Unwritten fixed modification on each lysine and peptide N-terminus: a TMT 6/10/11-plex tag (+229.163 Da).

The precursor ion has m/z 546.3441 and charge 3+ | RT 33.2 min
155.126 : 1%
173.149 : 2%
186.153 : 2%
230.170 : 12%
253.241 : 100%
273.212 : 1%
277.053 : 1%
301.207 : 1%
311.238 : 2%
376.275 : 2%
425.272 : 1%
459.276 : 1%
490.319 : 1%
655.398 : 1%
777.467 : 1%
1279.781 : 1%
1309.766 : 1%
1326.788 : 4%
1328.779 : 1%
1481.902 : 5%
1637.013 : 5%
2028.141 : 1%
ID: ATTKSTVNK 85%
Chemical formula: C63[13C]12H132N15[15N]3O21
Monoisotopic mass: 1636.0128 Da
Mass error: -1.4 ppm
Share of listed intensity explained: 16%
Organism: Homo sapiens
Cleavage: one end was not made by the enzyme
Residues whose order the peaks leave open: T2-K4, S5-V7
Identified fragments: 230.170 -> whole tag; 273.212 -> a1; 301.207 -> b1; 376.275 -> y1; 490.319 -> y2; 777.467 -> y5; 1637.013 -> precursor

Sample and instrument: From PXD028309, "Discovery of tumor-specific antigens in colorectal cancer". The origin of the sample is Homo sapiens. Sample details: material: colon tissue (tumor and matched normal adjacent tissue); clinical group: colorectal cancer patient; extract: MHC class I immunoprecipitation (W6/32); tmt channels: normal adjacent tissue (126) and tumor (127N). The peptides come from proteins digested with trypsin. Acquisition was done on Orbitrap Exploris 480.